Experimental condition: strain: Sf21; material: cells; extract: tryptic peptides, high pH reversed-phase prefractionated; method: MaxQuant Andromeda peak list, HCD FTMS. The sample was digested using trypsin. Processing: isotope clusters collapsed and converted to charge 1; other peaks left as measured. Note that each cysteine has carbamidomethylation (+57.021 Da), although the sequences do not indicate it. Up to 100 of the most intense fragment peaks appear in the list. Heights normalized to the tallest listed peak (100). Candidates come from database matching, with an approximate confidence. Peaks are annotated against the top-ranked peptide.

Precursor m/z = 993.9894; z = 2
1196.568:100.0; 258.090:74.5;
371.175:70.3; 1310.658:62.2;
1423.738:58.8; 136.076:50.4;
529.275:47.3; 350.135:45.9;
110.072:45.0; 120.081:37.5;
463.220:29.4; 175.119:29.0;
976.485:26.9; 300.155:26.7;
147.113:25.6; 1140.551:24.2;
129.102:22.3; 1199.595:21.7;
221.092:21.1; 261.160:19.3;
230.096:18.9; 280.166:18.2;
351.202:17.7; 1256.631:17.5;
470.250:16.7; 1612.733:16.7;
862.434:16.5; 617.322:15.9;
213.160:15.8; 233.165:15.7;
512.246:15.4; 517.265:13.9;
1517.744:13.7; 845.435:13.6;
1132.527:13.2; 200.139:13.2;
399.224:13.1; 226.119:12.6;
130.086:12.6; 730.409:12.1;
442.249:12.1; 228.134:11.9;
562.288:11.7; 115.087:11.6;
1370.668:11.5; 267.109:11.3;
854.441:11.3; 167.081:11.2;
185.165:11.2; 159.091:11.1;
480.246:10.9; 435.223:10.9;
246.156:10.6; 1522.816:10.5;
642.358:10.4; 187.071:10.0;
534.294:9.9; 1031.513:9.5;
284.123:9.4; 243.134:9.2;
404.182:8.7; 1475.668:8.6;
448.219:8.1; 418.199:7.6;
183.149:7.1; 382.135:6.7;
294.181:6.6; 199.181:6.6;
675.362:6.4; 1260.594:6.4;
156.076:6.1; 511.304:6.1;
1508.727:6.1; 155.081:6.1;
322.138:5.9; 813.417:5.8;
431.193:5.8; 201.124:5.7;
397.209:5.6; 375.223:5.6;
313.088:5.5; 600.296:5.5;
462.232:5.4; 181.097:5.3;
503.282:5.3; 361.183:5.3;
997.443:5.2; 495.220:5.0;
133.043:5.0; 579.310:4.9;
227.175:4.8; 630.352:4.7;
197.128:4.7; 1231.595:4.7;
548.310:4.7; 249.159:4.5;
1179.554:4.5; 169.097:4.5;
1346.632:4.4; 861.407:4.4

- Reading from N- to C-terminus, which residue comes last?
  Lysine (K).

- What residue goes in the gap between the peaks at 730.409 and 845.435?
  With a residue mass of 115.027, aspartate (D) matches the gap of 115.026.

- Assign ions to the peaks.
  147.113 = y1, 375.223 = y3, 503.282 = y4, 730.409 = y6, 845.435 = y7, 1031.513 = y8, 1199.595 = y10, 600.296 = y10++, 1256.631 = y11, 1517.744 = y13, 258.090 = b2, 371.175 = b3, 470.250 = b4, 617.322 = b5, 1370.668 = b12, 1612.733 = b14, 129.102 = y1-H2O, 130.086 = y1-NH3, 230.096 = a2, 442.249 = a4, 226.119 = int GPA, 120.081 = imm F, 133.043 = imm C(cam), 159.091 = imm W

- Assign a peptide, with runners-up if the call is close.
  PCLVFNGPAWDLNQDLK
Confidence in the match: 0.99
Runners-up: none close

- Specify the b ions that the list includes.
  b2, b3, b4, b5, b12 and b14.